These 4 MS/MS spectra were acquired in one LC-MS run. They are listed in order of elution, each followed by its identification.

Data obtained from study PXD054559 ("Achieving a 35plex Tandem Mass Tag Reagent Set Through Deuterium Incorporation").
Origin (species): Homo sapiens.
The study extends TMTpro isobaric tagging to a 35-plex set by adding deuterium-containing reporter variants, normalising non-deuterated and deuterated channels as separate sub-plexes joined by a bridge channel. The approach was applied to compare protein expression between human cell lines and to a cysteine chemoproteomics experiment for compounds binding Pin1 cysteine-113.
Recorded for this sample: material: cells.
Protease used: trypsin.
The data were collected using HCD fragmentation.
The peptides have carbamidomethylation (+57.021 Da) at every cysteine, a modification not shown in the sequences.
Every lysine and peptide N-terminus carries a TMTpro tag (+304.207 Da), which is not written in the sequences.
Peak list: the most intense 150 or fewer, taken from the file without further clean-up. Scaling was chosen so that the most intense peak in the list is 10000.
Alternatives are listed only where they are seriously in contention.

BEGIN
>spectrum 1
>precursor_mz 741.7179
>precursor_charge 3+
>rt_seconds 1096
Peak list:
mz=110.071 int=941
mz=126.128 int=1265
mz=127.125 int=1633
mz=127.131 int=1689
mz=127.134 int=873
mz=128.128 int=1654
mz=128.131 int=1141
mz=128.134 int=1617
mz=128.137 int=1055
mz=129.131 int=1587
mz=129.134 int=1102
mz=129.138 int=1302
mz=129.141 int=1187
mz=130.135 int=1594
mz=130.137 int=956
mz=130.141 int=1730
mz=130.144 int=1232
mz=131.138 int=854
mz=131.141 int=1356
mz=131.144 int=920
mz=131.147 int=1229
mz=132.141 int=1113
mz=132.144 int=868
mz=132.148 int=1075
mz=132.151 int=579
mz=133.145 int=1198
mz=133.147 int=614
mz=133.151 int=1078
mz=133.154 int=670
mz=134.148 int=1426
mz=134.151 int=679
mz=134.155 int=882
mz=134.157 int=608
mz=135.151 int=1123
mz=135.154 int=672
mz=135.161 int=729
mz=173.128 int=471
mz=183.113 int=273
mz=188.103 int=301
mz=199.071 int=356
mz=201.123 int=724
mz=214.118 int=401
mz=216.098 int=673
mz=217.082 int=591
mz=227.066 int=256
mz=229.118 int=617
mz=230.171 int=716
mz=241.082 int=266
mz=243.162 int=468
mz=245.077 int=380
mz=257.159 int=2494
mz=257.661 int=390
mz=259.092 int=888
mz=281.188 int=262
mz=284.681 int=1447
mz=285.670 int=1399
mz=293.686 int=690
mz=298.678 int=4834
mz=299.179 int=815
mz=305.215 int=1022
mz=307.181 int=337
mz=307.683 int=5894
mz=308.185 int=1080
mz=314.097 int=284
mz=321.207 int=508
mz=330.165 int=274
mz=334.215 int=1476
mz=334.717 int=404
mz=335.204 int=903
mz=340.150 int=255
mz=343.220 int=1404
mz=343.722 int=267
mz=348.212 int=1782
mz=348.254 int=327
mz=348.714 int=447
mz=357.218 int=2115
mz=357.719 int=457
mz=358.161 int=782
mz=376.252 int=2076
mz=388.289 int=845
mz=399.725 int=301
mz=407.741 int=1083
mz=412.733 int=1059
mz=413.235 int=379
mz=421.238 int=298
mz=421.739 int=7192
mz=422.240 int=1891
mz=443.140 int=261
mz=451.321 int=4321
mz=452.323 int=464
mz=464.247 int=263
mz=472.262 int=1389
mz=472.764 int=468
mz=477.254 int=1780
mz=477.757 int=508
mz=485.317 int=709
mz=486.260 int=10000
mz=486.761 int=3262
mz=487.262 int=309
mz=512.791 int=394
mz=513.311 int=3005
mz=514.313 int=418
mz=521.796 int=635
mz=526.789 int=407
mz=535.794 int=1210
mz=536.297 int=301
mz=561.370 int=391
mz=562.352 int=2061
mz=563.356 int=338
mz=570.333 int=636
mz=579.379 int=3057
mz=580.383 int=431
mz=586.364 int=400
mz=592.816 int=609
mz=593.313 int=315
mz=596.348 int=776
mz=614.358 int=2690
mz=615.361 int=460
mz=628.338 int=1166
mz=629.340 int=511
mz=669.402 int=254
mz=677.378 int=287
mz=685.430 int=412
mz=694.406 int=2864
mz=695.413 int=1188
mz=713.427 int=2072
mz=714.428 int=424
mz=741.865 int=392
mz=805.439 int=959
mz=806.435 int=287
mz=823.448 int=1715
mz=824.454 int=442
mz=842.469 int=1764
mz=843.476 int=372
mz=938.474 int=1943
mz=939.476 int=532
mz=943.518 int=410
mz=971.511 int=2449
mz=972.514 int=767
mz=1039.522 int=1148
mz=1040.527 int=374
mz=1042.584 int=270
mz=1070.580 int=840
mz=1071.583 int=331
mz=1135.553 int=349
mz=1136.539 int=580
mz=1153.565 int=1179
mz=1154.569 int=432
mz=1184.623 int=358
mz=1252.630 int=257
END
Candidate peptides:
#1 AHTVEEVNTDEDQK | 99%
PTMs: only the fixed ones
Molecular formula: C81[13C]14H153N21[15N]4O35
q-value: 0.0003
Measured neutral mass: 2222.132 Da
Order not shown by the fragments: none
Peak identities:
110.071,immonium H
126.128,reporter
127.125,reporter
127.131,reporter
127.134,reporter
128.128,reporter
128.131,reporter
128.134,reporter
128.137,reporter
129.131,reporter
129.134,reporter
129.138,reporter
129.141,reporter
130.135,reporter
130.137,reporter
130.141,reporter
130.144,reporter
131.138,reporter
131.141,reporter
131.144,reporter
131.147,reporter
132.141,reporter
132.144,reporter
132.148,reporter
132.151,reporter
133.145,reporter
133.147,reporter
133.151,reporter
133.154,reporter
134.148,reporter
134.151,reporter
134.155,reporter
134.157,reporter
135.151,reporter
135.154,reporter
135.161,reporter
173.128,TV-CO internal
183.113,TV-H2O internal
188.103,NT-CO internal
199.071,TD-H2O internal
201.123,TV internal
214.118,VN internal
216.098,NT internal
217.082,TD internal
227.066,DE-H2O internal
229.118,VE internal
241.082,EE-H2O internal
245.077,DE internal
257.159,b2²⁺
257.661,b2²⁺ iso1
259.092,EE internal
298.678,b3-H2O²⁺
299.179,b3-H2O²⁺ iso1
305.215,whole tag
307.683,b3²⁺
308.185,b3²⁺ iso1
330.165,TVE internal
340.150,VEE-H2O internal
348.212,b4-H2O²⁺
348.254,a1
348.714,b4-H2O²⁺ iso1
357.218,b4²⁺
357.719,b4²⁺ iso1
358.161,VEE internal
376.252,b1
412.733,b5-H2O²⁺
413.235,b5-H2O²⁺ iso1
421.739,b5²⁺
422.240,b5²⁺ iso1
451.321,y1
452.323,y1 iso1
477.254,b6-H2O²⁺
477.757,b6-H2O²⁺ iso1
485.317,a2
486.260,b6²⁺
486.761,b6²⁺ iso1
487.262,b6²⁺ iso2
513.311,b2
514.313,b2 iso1
526.789,b7-H2O²⁺
535.794,b7²⁺
536.297,b7²⁺ iso1
561.370,y2-H2O
562.352,y2-NH3
563.356,y2-NH3 iso1
579.379,y2
580.383,y2 iso1
586.364,a3
592.816,b8²⁺
593.313,b8²⁺ iso1
596.348,b3-H2O
614.358,b3
615.361,b3 iso1
677.378,y3-NH3
685.430,a4
694.406,y3
695.413,y3 iso1
713.427,b4
714.428,b4 iso1
805.439,y4-H2O
806.435,y4-H2O iso1
823.448,y4
824.454,y4 iso1
842.469,b5
843.476,b5 iso1
938.474,y5
939.476,y5 iso1
943.518,a6
971.511,b6
972.514,b6 iso1
1039.522,y6
1040.527,y6 iso1
1042.584,a7
1070.580,b7
1071.583,b7 iso1
1135.553,y7-H2O
1136.539,y7-NH3
1153.565,y7
1154.569,y7 iso1
1184.623,b8
1252.630,y8

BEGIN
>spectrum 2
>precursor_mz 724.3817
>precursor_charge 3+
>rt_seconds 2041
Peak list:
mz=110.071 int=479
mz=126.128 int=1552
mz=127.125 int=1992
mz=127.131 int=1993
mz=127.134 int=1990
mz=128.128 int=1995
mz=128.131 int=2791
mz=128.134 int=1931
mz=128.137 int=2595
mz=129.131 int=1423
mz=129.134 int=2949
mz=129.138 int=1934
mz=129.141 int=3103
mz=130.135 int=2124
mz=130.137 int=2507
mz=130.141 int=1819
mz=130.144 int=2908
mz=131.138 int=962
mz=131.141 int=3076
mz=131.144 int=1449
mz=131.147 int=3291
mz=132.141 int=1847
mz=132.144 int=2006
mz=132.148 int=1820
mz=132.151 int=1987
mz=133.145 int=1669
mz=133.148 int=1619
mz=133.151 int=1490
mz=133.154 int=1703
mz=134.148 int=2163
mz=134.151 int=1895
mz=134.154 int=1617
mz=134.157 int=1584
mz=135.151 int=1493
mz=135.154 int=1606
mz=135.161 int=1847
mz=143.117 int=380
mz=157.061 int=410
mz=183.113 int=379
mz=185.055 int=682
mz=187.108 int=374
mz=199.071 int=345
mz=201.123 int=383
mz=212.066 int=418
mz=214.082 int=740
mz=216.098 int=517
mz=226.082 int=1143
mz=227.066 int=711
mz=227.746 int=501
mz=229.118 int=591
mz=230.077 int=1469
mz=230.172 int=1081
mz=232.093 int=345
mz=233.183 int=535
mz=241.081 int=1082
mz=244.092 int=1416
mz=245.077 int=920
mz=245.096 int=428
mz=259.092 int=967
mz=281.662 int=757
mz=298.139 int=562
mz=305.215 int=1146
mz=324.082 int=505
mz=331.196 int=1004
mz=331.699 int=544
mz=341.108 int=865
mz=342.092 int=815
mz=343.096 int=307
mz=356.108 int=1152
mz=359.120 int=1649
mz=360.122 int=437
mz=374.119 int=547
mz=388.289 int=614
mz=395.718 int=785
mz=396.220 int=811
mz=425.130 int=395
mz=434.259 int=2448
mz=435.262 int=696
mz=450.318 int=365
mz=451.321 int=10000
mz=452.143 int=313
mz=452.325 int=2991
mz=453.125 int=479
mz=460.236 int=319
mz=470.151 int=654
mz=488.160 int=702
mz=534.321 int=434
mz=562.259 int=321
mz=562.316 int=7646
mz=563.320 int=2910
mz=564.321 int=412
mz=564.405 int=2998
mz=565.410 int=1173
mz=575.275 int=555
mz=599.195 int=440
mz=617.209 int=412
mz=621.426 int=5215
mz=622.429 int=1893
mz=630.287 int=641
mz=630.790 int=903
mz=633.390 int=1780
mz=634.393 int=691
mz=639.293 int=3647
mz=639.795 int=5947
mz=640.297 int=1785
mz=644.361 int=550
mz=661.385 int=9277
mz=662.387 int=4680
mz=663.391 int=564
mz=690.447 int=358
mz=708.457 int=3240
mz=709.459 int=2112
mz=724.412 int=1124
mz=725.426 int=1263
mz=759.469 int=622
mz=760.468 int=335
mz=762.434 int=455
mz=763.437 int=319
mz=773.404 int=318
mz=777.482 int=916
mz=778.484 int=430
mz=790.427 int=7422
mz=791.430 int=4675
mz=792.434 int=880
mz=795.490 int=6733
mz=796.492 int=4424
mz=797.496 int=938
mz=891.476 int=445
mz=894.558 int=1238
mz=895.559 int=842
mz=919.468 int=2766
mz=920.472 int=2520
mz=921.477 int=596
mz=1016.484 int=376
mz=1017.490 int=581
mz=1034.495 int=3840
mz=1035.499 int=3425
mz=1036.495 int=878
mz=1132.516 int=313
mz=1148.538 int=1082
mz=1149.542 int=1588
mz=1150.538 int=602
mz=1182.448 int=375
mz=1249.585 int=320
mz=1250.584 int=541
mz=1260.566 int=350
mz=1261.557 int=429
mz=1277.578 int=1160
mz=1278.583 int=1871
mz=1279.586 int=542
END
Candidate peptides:
#1 EQVEEDNEVSSGLK | 99%
PTMs: only the fixed ones
Molecular formula: C79[13C]14H153N19[15N]4O35
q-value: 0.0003
Measured neutral mass: 2170.123 Da
Order not shown by the fragments: none
Peak identities:
126.128,reporter
127.125,reporter
127.131,reporter
127.134,reporter
128.128,reporter
128.131,reporter
128.134,reporter
128.137,reporter
129.131,reporter
129.134,reporter
129.138,reporter
129.141,reporter
130.135,reporter
130.137,reporter
130.141,reporter
130.144,reporter
131.138,reporter
131.141,reporter
131.144,reporter
131.147,reporter
132.141,reporter
132.144,reporter
132.148,reporter
132.151,reporter
133.145,reporter
133.148,reporter
133.151,reporter
133.154,reporter
134.148,reporter
134.151,reporter
134.154,reporter
134.157,reporter
135.151,reporter
135.154,reporter
135.161,reporter
187.108,VS internal
201.123,VE-CO internal
214.082,SSG-H2O internal
216.098,NE-CO internal
226.082,NE-H2O internal
227.066,ED-H2O internal
229.118,VE internal
230.077,DN internal
232.093,SSG internal
241.081,EE-H2O internal
244.092,NE internal
245.077,ED internal
245.096,NE internal iso1
259.092,EE internal
305.215,whole tag
341.108,EDN-H2O internal
356.108,EED-H2O internal
359.120,EDN internal
360.122,EDN internal iso1
374.119,EED internal
434.259,b1
435.262,b1 iso1
451.321,y1
452.325,y1 iso1
488.160,EEDN internal
534.321,a2
562.316,b2
563.320,b2 iso1
564.321,b2 iso2
564.405,y2
565.410,y2 iso1
621.426,y3
622.429,y3 iso1
633.390,a3
634.393,a3 iso1
644.361,b3-NH3
661.385,b3
662.387,b3 iso1
663.391,b3 iso2
690.447,y4-H2O
708.457,y4
709.459,y4 iso1
762.434,a4
763.437,a4 iso1
773.404,b4-NH3
777.482,y5-H2O
778.484,y5-H2O iso1
790.427,b4
791.430,b4 iso1
792.434,b4 iso2
795.490,y5
796.492,y5 iso1
797.496,y5 iso2
891.476,a5
894.558,y6
895.559,y6 iso1
919.468,b5
920.472,b5 iso1
921.477,b5 iso2
1016.484,b6-H2O
1034.495,b6
1035.499,b6 iso1
1036.495,b6 iso2
1148.538,b7
1249.585,a8
1260.566,b8-NH3
1277.578,b8

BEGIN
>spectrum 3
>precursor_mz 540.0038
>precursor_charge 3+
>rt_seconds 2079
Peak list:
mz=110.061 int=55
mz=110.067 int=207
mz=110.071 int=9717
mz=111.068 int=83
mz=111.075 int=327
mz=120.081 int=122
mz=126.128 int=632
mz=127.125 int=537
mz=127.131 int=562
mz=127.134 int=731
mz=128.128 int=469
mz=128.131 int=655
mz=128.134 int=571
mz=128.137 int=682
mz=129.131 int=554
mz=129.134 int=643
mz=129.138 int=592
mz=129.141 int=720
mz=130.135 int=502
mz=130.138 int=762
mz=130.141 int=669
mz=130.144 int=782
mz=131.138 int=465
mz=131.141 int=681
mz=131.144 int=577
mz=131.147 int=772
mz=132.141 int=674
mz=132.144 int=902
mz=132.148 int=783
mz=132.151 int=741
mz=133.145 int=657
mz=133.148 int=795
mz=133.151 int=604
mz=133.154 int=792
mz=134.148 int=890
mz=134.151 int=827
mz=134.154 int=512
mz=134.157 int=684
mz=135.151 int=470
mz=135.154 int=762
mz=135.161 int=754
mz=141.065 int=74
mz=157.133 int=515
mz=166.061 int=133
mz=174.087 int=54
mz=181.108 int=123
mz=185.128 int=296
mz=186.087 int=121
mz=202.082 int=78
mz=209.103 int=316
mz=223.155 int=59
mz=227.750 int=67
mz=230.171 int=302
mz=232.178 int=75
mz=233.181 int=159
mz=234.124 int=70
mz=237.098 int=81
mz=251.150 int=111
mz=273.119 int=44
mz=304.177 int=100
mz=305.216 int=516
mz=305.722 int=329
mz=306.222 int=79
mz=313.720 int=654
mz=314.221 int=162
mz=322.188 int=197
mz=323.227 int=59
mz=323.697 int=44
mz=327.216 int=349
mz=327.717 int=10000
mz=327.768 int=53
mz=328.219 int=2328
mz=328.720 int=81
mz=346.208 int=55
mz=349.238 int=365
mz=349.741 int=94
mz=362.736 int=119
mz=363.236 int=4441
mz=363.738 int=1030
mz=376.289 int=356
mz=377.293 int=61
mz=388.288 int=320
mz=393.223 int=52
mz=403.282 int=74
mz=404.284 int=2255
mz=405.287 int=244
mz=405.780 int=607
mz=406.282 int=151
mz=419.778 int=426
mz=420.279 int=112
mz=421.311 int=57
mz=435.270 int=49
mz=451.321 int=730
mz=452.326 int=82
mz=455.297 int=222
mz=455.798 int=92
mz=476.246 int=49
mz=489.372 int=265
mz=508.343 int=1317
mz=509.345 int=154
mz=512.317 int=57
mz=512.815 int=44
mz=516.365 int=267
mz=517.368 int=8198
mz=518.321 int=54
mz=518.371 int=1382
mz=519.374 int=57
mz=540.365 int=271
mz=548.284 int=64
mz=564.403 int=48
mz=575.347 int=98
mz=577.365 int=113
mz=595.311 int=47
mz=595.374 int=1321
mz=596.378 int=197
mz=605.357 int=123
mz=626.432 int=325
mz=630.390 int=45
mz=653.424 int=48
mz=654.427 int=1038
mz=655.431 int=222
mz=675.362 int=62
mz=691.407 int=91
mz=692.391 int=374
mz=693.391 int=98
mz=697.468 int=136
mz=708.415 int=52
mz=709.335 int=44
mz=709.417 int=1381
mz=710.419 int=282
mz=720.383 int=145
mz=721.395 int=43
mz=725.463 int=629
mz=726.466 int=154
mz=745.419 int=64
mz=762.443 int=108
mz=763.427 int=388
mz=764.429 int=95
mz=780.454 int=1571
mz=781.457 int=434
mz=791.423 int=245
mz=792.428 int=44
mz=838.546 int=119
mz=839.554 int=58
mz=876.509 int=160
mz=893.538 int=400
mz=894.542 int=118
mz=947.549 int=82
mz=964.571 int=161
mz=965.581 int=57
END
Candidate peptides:
#1 VIHAIANSGK | 99%
PTMs: only the fixed ones
Molecular formula: C60[13C]14H126N16[15N]4O19
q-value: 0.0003
Measured neutral mass: 1616.990 Da
Order not shown by the fragments: none
Peak identities:
110.071,immonium H
111.075,immonium H iso1
126.128,reporter
127.125,reporter
127.131,reporter
127.134,reporter
128.128,reporter
128.131,reporter
128.134,reporter
128.137,reporter
129.131,reporter
129.134,reporter
129.138,reporter
129.141,reporter
130.135,reporter
130.138,reporter
130.141,reporter
130.144,reporter
131.138,reporter
131.141,reporter
131.144,reporter
131.147,reporter
132.141,reporter
132.144,reporter
132.148,reporter
132.151,reporter
133.145,reporter
133.148,reporter
133.151,reporter
133.154,reporter
134.148,reporter
134.151,reporter
134.154,reporter
134.157,reporter
135.151,reporter
135.154,reporter
135.161,reporter
157.133,AI-CO internal
174.087,NS-CO internal
181.108,HA-CO internal
185.128,AI internal
186.087,AN internal
202.082,NS internal
209.103,HA internal
223.155,IH-CO internal
251.150,IH internal
273.119,ANS internal
305.216,whole tag
306.222,whole tag iso1
322.188,IHA internal
327.717,b3²⁺
328.219,b3²⁺ iso1
328.720,b3²⁺ iso2
346.208,y4-H2O²⁺
363.236,b4²⁺
363.738,b4²⁺ iso1
376.289,a1
377.293,a1 iso1
393.223,HAIA internal
404.284,b1
405.287,b1 iso1
419.778,b5²⁺
420.279,b5²⁺ iso1
435.270,IHAI internal
451.321,y1
452.326,y1 iso1
455.297,b6²⁺
455.798,b6²⁺ iso1
489.372,a2
508.343,y2
509.345,y2 iso1
512.317,b7²⁺
512.815,b7²⁺ iso1
517.368,b2
518.371,b2 iso1
519.374,b2 iso2
577.365,y3-H2O
595.374,y3
596.378,y3 iso1
626.432,a3
654.427,b3
655.431,b3 iso1
691.407,y4-H2O
692.391,y4-NH3
693.391,y4-NH3 iso1
697.468,a4
709.417,y4
710.419,y4 iso1
725.463,b4
726.466,b4 iso1
762.443,y5-H2O
763.427,y5-NH3
764.429,y5-NH3 iso1
780.454,y5
781.457,y5 iso1
838.546,b5
839.554,b5 iso1
876.509,y6-NH3
893.538,y6
894.542,y6 iso1
947.549,y7-NH3
964.571,y7
965.581,y7 iso1

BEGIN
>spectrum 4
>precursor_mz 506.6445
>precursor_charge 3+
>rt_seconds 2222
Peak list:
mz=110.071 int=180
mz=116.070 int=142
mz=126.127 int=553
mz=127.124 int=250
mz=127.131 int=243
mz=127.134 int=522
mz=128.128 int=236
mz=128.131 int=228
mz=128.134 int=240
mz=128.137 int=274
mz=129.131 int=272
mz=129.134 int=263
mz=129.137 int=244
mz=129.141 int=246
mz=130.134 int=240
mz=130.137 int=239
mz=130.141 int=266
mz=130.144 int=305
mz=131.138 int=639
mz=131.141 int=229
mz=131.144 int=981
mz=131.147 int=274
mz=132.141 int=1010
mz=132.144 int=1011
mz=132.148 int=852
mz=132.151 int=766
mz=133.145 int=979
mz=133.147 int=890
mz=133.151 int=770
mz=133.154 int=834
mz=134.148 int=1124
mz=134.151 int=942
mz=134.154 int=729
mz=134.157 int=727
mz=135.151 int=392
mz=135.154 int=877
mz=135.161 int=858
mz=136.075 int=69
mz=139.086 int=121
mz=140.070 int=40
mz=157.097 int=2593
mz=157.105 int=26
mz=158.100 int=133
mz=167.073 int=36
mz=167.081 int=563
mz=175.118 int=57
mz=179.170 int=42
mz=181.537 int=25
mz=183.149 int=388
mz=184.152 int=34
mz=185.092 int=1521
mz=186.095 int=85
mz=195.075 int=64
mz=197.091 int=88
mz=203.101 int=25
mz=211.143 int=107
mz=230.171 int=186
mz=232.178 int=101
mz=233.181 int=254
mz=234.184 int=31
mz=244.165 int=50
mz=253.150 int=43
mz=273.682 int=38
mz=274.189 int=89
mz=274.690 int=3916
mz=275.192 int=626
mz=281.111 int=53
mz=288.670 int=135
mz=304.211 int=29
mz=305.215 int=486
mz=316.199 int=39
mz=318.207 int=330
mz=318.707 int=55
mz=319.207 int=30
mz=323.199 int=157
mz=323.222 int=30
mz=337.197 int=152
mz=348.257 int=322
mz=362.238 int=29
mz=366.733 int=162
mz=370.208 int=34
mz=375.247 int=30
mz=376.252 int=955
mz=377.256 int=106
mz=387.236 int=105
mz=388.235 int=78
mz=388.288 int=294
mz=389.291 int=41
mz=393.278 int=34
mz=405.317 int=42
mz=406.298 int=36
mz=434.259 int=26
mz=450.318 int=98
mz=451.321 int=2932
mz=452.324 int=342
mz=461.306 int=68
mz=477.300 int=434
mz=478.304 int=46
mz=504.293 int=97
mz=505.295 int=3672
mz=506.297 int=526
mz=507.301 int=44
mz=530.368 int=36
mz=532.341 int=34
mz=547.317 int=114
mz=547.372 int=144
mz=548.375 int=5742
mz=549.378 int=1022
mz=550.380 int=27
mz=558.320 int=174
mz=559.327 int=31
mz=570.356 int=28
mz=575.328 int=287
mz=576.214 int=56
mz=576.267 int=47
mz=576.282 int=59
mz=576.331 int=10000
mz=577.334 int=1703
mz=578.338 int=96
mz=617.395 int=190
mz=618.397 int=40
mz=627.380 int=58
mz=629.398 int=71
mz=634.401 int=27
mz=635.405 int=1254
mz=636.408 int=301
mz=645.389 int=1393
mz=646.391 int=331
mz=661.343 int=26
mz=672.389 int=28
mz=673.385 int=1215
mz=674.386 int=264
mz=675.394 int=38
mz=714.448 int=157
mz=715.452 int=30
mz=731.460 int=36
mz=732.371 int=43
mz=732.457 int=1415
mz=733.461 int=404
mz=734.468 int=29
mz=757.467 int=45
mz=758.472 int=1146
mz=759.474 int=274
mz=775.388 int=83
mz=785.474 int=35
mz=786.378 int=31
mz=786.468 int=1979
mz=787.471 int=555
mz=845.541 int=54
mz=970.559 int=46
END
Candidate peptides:
#1 AEAPLPSPK | 99%
PTMs: only the fixed ones
Molecular formula: C57[13C]14H118N12[15N]4O19
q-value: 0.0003
Measured neutral mass: 1516.912 Da
Order not shown by the fragments: E2-A3
Peak identities:
126.127,reporter
127.124,reporter
127.131,reporter
127.134,reporter
128.128,reporter
128.131,reporter
128.134,reporter
128.137,reporter
129.131,reporter
129.134,reporter
129.137,reporter
129.141,reporter
130.134,reporter
130.137,reporter
130.141,reporter
130.144,reporter
131.138,reporter
131.141,reporter
131.144,reporter
131.147,reporter
132.141,reporter
132.144,reporter
132.148,reporter
132.151,reporter
133.145,reporter
133.147,reporter
133.151,reporter
133.154,reporter
134.148,reporter
134.151,reporter
134.154,reporter
134.157,reporter
135.151,reporter
135.154,reporter
135.161,reporter
157.097,PS-CO internal
158.100,PS-CO internal iso1
167.081,PS-H2O internal
183.149,PL-CO internal
184.152,PL-CO internal iso1
185.092,PS internal
186.095,PS internal iso1
211.143,PL internal
274.690,y2²⁺
275.192,y2²⁺ iso1
305.215,whole tag
318.207,y3²⁺
318.707,y3²⁺ iso1
319.207,y3²⁺ iso2
348.257,a1
366.733,y4²⁺
376.252,b1
377.256,b1 iso1
451.321,y1
452.324,y1 iso1
477.300,a2
478.304,a2 iso1
548.375,y2
549.378,y2 iso1
550.380,y2 iso2
558.320,b3-H2O
559.327,b3-H2O iso1
576.331,b3
577.334,b3 iso1
578.338,b3 iso2
617.395,y3-H2O
618.397,y3-H2O iso1
635.405,y3
636.408,y3 iso1
645.389,a4
646.391,a4 iso1
673.385,b4
674.386,b4 iso1
675.394,b4 iso2
714.448,y4-H2O
715.452,y4-H2O iso1
732.457,y4
733.461,y4 iso1
734.468,y4 iso2
758.472,a5
759.474,a5 iso1
786.468,b5
787.471,b5 iso1
845.541,y5
970.559,b7